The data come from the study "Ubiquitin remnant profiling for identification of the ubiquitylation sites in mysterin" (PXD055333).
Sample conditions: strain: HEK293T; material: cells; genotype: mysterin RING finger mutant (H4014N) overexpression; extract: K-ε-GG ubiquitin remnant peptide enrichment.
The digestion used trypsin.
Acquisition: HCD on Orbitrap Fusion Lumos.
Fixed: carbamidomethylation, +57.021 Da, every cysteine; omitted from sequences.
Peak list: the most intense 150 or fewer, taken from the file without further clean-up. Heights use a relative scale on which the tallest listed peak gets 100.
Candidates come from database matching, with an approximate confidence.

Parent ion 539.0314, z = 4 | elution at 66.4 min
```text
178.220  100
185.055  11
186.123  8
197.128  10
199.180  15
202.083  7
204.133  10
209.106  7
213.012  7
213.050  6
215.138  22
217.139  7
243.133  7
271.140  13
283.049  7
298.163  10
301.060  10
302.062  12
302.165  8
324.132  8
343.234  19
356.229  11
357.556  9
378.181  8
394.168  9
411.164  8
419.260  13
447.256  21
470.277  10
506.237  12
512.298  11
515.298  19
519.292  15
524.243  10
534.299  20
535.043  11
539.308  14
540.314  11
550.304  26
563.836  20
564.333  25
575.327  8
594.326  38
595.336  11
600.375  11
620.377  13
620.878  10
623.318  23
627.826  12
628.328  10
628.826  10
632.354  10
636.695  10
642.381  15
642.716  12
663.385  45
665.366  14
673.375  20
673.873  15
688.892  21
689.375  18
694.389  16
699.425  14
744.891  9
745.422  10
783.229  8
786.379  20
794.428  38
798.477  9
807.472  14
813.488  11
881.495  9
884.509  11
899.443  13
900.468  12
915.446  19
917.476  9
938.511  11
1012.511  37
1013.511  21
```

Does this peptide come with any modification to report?
Yes; a diglycine remnant of ubiquitin on K9.

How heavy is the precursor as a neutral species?
M = (m/z − 1.00728) × 4 = 2152.096 Da.

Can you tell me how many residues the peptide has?
Its length is 19 residues.

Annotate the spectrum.
204.13  y2 +GK
447.26  y5 +GSV
594.33  y6 +F
665.37  y7 +A
915.45  y9 +SY
1012.51  y10 +P
627.83  y11^2 +K[GG]
324.13  b3 +GEH
411.16  b4 +S
524.24  b5 +I
623.32  b6 +V
786.38  b7 +Y
744.89  b12^2
186.12  y2-H2O
506.24  b5-H2O
519.29  int(YLK[GG])
540.31  int(LK[GG]PS)
628.33  y11^2 13C
628.83  y11^2 13C2
1013.51  y10 13C

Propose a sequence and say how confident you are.
GEHSIVYLK[GG]PSYAFGSVGK
ID confidence: very high, 99%